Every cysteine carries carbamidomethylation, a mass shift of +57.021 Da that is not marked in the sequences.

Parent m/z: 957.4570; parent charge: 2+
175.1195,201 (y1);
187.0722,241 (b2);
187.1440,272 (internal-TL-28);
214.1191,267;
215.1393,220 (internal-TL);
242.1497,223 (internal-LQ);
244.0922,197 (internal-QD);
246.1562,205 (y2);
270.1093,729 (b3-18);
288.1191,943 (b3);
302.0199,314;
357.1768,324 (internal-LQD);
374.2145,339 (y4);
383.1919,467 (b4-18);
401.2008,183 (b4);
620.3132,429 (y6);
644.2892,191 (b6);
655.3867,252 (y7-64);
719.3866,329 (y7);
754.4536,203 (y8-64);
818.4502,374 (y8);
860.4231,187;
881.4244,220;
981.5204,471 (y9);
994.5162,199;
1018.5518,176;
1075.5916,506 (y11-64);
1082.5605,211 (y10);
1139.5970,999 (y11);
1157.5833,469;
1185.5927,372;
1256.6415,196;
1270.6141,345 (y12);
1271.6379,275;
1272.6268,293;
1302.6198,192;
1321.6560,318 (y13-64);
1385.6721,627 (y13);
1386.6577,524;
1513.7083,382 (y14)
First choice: DATLQDMGTYVVM[Oxidation]VGAAR
How sure: 99%
Elemental formula: C80H132N22O28S2
Theoretical neutral mass: 1912.9023 Da
Precursor mass error: -1.5 ppm
Explained intensity: 73%
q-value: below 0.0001
Protein match: Titin (TTN, Q8WZ42)
Location: 13539-13556

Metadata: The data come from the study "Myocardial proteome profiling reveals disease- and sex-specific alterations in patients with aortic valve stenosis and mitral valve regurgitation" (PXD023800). Material from Homo sapiens was analysed. Experimental condition: run type: pooled QC; method: Q Exactive HF-X, label-free data-dependent acquisition, unfractionated. For digestion, trypsin was used. Peptide fragmentation: HCD.